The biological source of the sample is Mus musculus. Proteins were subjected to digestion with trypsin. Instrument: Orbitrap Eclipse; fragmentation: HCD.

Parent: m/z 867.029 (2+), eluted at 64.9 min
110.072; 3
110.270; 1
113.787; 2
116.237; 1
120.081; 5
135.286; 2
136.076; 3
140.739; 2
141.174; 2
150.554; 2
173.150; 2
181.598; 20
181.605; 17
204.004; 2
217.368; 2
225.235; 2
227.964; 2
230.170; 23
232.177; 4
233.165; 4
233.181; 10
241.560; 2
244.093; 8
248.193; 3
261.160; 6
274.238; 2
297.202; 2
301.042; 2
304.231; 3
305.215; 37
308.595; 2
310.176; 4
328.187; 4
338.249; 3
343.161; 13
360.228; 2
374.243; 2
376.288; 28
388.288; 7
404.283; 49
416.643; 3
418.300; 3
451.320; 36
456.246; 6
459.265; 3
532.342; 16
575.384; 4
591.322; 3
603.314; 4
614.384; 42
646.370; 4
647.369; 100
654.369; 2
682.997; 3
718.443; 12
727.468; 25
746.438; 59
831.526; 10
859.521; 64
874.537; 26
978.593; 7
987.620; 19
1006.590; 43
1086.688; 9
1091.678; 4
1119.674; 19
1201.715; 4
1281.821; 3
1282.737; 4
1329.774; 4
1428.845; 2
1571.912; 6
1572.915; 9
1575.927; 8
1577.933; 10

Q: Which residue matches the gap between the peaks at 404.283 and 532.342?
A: A gap of 128.059 fits glutamine (Q), residue mass 128.059.

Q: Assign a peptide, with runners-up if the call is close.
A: (+304.21)-VQDVLFLYK(+304.21) (prob. 99%)

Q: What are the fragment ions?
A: 647.37 b3, 859.52 b5, 746.44 b4, 404.28 b1, 1006.59 b6, 614.38 y2, 305.22 tag ion, 451.32 y1, 376.29 a1, 874.54 y4, 727.47 y3, 1119.67 b7, 987.62 y5, 532.34 b2, 343.16 internal QDV, 718.44 a4, 831.53 a5, 1086.69 y6, 244.09 internal QD, 978.59 a6, 261.16 internal LF, 456.25 internal QDVL, 120.08 F immonium, 1201.72 y7, 1091.68 a7, 233.17 internal LF-CO, 1282.74 b8, 1329.77 y8, 328.19 internal DVL, 136.08 Y immonium, 374.24 internal LFL, 360.23 internal VLF

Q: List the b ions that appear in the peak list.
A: b1, b2, b3, b4, b5, b6, b7 and b8.

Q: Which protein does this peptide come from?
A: Protein FAM234A (Fam234a, Q8C0Z1), residues 105 to 113.

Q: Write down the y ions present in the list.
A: y1, y2, y3, y4, y5, y6, y7 and y8.

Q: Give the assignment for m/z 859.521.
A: m/z 859.521: b5, the first 5 residues (VQDVL), charge 1+.